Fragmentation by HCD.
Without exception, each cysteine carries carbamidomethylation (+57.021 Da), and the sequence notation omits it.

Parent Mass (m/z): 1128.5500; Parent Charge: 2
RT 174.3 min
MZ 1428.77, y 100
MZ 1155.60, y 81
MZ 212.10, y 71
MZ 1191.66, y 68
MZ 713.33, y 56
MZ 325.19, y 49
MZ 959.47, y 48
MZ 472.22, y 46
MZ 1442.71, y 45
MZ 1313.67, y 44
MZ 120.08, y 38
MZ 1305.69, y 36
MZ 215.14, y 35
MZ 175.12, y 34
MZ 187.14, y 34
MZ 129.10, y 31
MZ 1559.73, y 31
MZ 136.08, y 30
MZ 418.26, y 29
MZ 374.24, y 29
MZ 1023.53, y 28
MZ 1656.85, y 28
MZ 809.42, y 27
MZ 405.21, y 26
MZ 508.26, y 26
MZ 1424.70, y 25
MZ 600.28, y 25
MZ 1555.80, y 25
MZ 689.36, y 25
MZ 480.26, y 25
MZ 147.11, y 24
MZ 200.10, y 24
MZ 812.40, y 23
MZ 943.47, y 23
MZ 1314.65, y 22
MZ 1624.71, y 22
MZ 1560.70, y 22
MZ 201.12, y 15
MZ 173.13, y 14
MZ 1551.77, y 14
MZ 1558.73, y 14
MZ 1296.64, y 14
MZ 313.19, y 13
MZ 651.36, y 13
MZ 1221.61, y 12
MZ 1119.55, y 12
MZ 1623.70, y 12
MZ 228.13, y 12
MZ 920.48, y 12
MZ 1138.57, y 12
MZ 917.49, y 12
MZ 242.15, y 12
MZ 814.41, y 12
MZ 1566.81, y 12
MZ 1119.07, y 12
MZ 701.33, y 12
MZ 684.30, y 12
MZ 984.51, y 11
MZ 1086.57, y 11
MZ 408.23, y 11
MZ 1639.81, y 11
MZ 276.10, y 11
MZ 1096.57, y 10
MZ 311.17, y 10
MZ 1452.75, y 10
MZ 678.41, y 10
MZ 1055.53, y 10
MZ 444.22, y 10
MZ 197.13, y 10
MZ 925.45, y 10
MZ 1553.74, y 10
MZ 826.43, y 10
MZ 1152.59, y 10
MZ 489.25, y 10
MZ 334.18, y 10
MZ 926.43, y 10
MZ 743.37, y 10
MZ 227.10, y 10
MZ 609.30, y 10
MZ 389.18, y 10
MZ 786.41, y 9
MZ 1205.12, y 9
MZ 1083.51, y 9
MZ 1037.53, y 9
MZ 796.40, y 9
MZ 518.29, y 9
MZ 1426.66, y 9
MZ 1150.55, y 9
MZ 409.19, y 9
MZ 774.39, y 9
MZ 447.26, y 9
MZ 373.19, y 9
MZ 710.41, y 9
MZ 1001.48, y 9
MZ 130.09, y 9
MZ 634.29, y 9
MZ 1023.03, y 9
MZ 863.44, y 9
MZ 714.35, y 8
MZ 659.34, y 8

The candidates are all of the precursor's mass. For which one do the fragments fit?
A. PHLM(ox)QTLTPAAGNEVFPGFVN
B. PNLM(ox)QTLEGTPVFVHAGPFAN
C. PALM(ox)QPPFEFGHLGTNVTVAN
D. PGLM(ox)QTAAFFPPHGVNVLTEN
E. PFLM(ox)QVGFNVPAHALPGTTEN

Pick B, PNLM(ox)QTLEGTPVFVHAGPFAN. The b and y ion matches total 2 for A, 15 for B, 1 for C, 1 for D and 1 for E.

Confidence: confident
Fragment matches:
120.08 imm(F)
212.10 b2
325.19 b3
373.19 AGPF internal
408.23 b4-CH4SO
444.22 a4
472.22 b4
600.28 b5
684.30 b6-NH3
701.33 b6
713.33 y7
796.40 b7-H2O
812.40 y8
814.41 b7
925.45 b8-H2O
926.43 b8-NH3
943.47 b8
959.47 y9
1037.53 b10-CH4SO
1083.51 b10-H2O
1119.55 precursor-H2O^2+
1138.57 y11-NH3
1155.60 y11
1296.64 y13-NH3
1313.67 y13
1424.70 y14-H2O
1442.71 y14
1555.80 y15
1639.81 y16-NH3
1656.85 y16